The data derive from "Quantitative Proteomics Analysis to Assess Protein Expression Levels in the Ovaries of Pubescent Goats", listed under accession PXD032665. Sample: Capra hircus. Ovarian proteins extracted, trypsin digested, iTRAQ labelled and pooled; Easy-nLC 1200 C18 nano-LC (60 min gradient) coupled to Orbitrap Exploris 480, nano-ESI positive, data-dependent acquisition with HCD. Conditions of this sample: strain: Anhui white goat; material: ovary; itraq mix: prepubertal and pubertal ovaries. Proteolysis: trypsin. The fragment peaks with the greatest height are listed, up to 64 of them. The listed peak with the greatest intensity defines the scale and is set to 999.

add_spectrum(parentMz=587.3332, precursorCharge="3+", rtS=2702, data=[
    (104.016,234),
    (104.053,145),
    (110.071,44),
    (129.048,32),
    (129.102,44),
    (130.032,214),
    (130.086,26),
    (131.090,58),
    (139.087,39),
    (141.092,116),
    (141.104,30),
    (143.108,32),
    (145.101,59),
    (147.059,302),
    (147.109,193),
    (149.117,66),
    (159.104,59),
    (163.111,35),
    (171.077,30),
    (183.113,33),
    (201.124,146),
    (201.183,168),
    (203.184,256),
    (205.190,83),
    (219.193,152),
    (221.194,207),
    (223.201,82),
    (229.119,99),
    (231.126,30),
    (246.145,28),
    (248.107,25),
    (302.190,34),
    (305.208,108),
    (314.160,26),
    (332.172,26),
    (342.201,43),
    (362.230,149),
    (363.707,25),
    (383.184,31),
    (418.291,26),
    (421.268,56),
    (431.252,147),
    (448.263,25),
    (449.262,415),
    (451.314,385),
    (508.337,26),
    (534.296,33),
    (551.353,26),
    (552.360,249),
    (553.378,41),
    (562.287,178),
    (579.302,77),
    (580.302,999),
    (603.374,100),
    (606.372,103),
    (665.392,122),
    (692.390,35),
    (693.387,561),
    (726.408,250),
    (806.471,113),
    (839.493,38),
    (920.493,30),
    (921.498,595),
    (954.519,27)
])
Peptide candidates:
  (+304.21)-GSMILDIC(+71.04)TK(+304.21) - fairly confident, 90%
PTMs: an iTRAQ 8-plex tag on the N-terminus, propionamide on C8 and an iTRAQ 8-plex tag on K10 | Calculated monoisotopic mass: 1758.9833 Da | Mass error: -3.2 ppm | Neutral mass: 1758.978 Da | Order not fixed by the main ion series: none
Peak identities: b3 at 580.302, b6 at 921.498, b4 at 693.387, b2 at 449.262, y1 at 451.314, y3 at 726.408, y2 at 552.360, b3-H2O at 562.287, b1 at 362.230, b2-H2O at 431.252, internal-LD-CO at 201.124, imm M at 104.053, a4 at 665.392, b5 at 806.471, cleaved tag at 305.208, internal-LD at 229.119, a2 at 421.268, internal-ILD at 342.201, y4 at 839.493, y6^2+ at 534.296, y5 at 954.519, y3^2+ at 363.707